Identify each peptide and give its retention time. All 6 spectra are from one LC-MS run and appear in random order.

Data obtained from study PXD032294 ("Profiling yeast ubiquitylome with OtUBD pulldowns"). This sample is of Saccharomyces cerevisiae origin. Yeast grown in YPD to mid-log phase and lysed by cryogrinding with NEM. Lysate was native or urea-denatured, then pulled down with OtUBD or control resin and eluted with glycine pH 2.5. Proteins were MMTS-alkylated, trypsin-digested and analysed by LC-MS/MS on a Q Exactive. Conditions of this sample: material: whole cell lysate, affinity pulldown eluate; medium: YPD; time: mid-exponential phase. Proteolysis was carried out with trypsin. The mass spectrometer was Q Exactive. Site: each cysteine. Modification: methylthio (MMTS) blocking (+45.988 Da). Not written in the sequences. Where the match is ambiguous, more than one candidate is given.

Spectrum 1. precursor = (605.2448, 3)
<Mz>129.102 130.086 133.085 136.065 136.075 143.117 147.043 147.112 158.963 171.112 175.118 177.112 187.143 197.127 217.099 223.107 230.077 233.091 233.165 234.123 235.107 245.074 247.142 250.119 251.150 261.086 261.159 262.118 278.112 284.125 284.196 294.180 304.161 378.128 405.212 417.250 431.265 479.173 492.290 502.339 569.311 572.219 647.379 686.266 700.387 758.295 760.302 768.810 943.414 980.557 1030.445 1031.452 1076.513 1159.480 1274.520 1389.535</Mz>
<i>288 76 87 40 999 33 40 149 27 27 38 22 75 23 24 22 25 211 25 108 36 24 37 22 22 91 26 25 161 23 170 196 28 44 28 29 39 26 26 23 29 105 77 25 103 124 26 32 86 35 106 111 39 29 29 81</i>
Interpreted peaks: y1 = 147.112 | y2 = 294.180 | y4 = 572.219 | y5 = 758.295 | y7 = 943.414 | y8 = 1030.445 | y9 = 1159.480 | y10 = 1274.520 | y11 = 1389.535 | y12(2+) = 768.810 | b2 = 278.112 | y1-H2O = 129.102 | y1-NH3 = 130.086 | y3-H2O = 405.212 | y11-H2O(2+) = 686.266 | y12-NH3(2+) = 760.302 | b2-NH3 = 261.086 | a2 = 250.119 | int NF-CO = 234.123 | int DE = 245.074 | int NF = 262.118 | int FDD = 378.128 | imm(Y) = 136.075 | y8 13C = 1031.452
Best candidate: YNFDDESGKWCEFK (confident, 99%)
RT: 126.4 min

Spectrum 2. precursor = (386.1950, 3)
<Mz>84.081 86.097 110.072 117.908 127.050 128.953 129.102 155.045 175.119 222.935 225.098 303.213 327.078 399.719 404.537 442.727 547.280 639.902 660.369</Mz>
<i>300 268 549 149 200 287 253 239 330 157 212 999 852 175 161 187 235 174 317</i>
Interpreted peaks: y1 = 175.119 | y2 = 303.213 | y4 = 547.280 | y5 = 660.369 | y7(2+) = 442.727 | b2-NH3 = 155.045 | int SH = 225.098 | imm(K-NH3) = 84.081 | imm(L/I) = 86.097 | imm(H) = 110.072
Best candidate: GNTSHIEDKR (confident, 99%)
RT: 18.0 min

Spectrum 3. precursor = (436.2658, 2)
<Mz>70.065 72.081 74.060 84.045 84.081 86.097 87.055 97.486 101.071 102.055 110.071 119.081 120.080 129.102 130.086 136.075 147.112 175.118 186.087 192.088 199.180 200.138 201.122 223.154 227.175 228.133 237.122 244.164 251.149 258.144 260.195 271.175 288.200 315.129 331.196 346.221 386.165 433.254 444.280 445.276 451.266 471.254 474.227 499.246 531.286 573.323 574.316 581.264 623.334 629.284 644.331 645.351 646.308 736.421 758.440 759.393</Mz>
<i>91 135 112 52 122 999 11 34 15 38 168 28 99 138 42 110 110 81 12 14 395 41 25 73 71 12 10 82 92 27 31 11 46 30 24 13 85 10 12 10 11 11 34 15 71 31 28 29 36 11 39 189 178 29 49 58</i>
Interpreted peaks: y1 = 147.112 | y2 = 260.195 | y4 = 445.276 | y5 = 574.316 | y6 = 645.351 | y7 = 758.440 | b2 = 227.175 | y1-H2O = 129.102 | y1-NH3 = 130.086 | a2 = 199.180 | int NA = 186.087 | int AEN = 315.129 | int AENA = 386.165 | imm(E-H2O) = 84.045 | imm(K-NH3) = 84.081 | imm(L/I) = 86.097 | imm(N) = 87.055 | imm(E) = 102.055
Best candidate: LLAENAIK (confident, 99%)
RT: 60.9 min

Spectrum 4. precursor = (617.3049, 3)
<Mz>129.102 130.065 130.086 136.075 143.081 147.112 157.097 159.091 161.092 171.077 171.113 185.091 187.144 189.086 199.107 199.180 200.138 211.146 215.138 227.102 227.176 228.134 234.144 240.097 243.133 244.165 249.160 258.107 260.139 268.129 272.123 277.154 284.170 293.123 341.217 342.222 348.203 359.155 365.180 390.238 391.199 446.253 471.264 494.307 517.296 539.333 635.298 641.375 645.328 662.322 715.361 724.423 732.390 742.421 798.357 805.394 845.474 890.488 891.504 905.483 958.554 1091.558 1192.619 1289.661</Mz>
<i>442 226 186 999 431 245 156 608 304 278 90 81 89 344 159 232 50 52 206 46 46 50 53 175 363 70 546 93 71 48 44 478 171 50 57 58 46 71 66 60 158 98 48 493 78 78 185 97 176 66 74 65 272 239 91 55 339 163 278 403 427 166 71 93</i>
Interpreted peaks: y1 = 147.112 | y2 = 284.170 | y4 = 494.307 | y5 = 641.375 | y6 = 742.421 | y7 = 905.483 | y8 = 1091.558 | y9 = 1192.619 | y10 = 1289.661 | y10(2+) = 645.328 | b2 = 189.086 | y1-H2O = 129.102 | y1-NH3 = 130.086 | b2-H2O = 171.077 | b3-H2O = 258.107 | b4-H2O = 359.155 | a2 = 161.092 | int PS-CO = 157.097 | int TP-CO = 171.113 | int PS = 185.091 | int TP = 199.107 | int PLH = 348.203 | imm(Y) = 136.075 | imm(W) = 159.091
Best candidate: STSTPSPTWYTFPLHK (probable, 90%)
RT: 121.2 min

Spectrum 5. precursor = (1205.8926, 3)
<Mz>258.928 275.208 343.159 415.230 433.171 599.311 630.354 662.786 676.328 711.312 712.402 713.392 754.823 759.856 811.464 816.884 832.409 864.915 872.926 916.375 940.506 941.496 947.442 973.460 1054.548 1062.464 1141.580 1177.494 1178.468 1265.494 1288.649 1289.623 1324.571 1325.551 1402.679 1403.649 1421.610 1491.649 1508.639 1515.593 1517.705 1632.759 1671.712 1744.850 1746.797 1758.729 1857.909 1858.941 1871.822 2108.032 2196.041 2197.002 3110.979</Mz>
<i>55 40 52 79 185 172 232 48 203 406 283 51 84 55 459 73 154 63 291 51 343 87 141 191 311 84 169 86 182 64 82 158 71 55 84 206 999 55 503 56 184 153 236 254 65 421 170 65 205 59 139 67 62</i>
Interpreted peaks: y4 = 415.230 | y6 = 630.354 | y8 = 832.409 | y9 = 947.442 | y10 = 1062.464 | y11 = 1177.494 | y12 = 1324.571 | y12(2+) = 662.786 | y13 = 1421.610 | y13(2+) = 711.312 | y14 = 1508.639 | y14(2+) = 754.823 | y15 = 1671.712 | y16 = 1758.729 | y17 = 1871.822 | b5 = 599.311 | b6 = 712.402 | b7 = 811.464 | b8 = 940.506 | b9 = 1054.548 | b10 = 1141.580 | b11 = 1288.649 | b12 = 1402.679 | b13 = 1517.705 | b15 = 1744.850 | b15(2+) = 872.926 | b16 = 1857.909 | b18 = 2108.032 | int VEN = 343.159
Best candidate: ALREEIVENSFNDNLLSYSPFDDDSDSKGNPK (confident, 99%)
RT: 143.8 min

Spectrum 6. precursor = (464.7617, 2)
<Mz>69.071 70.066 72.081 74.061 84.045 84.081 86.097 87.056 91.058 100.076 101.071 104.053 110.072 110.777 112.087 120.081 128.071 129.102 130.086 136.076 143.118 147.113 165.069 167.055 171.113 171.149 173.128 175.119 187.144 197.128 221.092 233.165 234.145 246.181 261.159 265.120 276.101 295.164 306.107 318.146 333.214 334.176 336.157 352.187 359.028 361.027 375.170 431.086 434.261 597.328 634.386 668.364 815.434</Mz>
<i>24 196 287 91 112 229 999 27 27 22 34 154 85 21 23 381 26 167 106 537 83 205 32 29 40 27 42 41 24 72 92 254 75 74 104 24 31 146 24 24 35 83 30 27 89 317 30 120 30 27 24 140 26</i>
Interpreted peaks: y1 = 147.113 | y2 = 234.145 | y3 = 333.214 | y4 = 434.261 | y5 = 597.328 | y6 = 668.364 | y7 = 815.434 | b2 = 261.159 | y1-H2O = 129.102 | y1-NH3 = 130.086 | a2 = 233.165 | int YT = 265.120 | int AYT-H2O = 318.146 | int AYT = 336.157 | imm(V) = 72.081 | imm(T) = 74.061 | imm(K-NH3) = 84.081 | imm(L/I) = 86.097 | imm(F) = 120.081 | imm(Y) = 136.076
Best candidate: LFAYTVSK (confident, 99%)
RT: 76.7 min